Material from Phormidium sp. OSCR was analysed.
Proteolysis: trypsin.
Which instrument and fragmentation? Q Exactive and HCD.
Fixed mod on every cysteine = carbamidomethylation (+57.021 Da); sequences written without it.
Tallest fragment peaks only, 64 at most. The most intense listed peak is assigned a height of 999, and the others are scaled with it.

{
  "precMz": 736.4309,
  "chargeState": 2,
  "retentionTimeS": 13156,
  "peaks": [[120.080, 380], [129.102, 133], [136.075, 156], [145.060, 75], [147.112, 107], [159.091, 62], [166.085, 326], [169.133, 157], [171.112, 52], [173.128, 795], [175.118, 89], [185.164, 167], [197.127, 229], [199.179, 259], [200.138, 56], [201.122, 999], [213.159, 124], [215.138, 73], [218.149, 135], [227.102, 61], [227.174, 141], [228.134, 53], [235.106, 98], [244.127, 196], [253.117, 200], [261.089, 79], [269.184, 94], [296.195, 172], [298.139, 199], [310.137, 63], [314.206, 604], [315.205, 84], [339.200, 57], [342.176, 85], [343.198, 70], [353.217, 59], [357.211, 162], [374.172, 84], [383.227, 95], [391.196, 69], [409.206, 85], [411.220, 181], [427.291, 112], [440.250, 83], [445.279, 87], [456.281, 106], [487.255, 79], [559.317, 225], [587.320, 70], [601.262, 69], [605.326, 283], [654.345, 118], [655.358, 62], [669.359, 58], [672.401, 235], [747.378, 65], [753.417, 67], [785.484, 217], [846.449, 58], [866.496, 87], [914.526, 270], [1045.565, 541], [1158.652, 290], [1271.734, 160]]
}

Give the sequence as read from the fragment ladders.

Precursor: m/z 736.4309; charge: 2+; neutral mass: 1470.847 Da.

y fragments, read from the C-terminus, starting with one water and one proton (19.018):
y1 147.112: +128.094 = K
y2 218.149: +71.037 = A
y4 445.279: +227.130 = perhaps A + R, or L/I + N, or Q + V (order unknown)
y5 559.317: +114.038 = N
y6 672.401: +113.084 = L/I
y7 785.484: +113.083 = L/I
y8 914.526: +129.042 = E
y9 1045.565: +131.039 = M
y10 1158.652: +113.087 = L/I
y11 1271.734: +113.082 = L/I
Gap from the last y ion to MH+: 200.12 = perhaps L/I + S, or T + V (order unknown)

b ions: N-terminus first, starting mass one proton (1.007):
b2 201.122: +200.115 = perhaps L/I + S, or T + V (order unknown)
b3 314.206: +113.084 = L/I
b4 427.291: +113.085 = L/I

So far the sequence reads <200.115>LLMELLN<227.130>AK, with masses in place of the unread parts. L is written for L/I.

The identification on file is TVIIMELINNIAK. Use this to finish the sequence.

200.115 Da is TV, whose residues add up to 200.116.
227.130 Da is NI, whose residues add up to 227.127.
Whole peptide: calculated 1470.848 Da, measured 1470.847.

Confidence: near certain
Assigned peaks:
- y1, 147.112
- y2, 218.149
- y4, 445.279
- y5, 559.317
- y6, 672.401
- y7, 785.484
- y8, 914.526
- y9, 1045.565
- y10, 1158.652
- y11, 1271.734
- b2, 201.122
- b3, 314.206
- b4, 427.291
- y1-H2O, 129.102
- y2-H2O, 200.138
- b3-H2O, 296.195
- b6-H2O, 669.359
- a2, 173.128
- internal VI-CO, 185.164
- internal II-CO, 199.179
- internal VI, 213.159
- internal II, 227.174
- internal IN, 228.134
- internal ME, 261.089
- internal INN, 342.176
- internal IME, 374.172
- internal IIME, 487.255